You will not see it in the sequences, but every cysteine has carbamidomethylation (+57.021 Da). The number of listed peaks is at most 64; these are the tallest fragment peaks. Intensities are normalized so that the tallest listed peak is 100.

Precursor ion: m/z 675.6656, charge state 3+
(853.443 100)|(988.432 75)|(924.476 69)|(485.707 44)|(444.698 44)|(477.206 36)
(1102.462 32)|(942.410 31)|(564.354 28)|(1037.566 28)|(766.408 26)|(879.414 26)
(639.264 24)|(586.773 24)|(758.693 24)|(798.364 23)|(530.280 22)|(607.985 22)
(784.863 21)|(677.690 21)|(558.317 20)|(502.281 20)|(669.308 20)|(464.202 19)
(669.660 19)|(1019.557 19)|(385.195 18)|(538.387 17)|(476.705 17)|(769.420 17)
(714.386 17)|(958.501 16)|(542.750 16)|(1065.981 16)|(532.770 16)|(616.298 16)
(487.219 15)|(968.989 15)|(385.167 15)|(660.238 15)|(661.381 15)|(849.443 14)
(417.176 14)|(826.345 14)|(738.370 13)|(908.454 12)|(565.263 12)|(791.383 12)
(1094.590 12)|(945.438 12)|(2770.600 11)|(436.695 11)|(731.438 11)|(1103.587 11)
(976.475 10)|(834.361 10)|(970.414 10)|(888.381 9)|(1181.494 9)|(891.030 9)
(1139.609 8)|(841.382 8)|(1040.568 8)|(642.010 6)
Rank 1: HSHNYFTTLASSDYLLR, highly likely
PTMs: none
Elemental formula: C91H133N25O28
Theoretical neutral mass: 2023.9752 Da
Explained intensity: 36%
Backbone bonds with an ion: 6 of 16
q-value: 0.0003
Species: Mus musculus
Measured neutral mass: 2023.975 Da
Residues the ladder does not order: H1-Y5, F6-T8, S12-D13, Y14-R17
Assigned peaks: 485.707 [b8-H2O++]; 542.750 [b9-NH3++]; 564.354 [y4]; 586.773 [b10++]; 639.264 [b5]; 669.660 [parent-H2O+++]; 766.408 [y6]; 853.443 [y7]; 924.476 [y8]; 970.414 [b8-H2O]; 988.432 [b8]; 1019.557 [y9-H2O]; 1037.566 [y9]

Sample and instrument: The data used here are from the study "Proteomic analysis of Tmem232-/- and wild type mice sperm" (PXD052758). The sample was sourced from Mus musculus. The digesting enzyme was trypsin. Mass spectrometer used: timsTOF Pro. Multiply charged fragments may be listed at their singly charged m/z, since the data were charge-deconvoluted.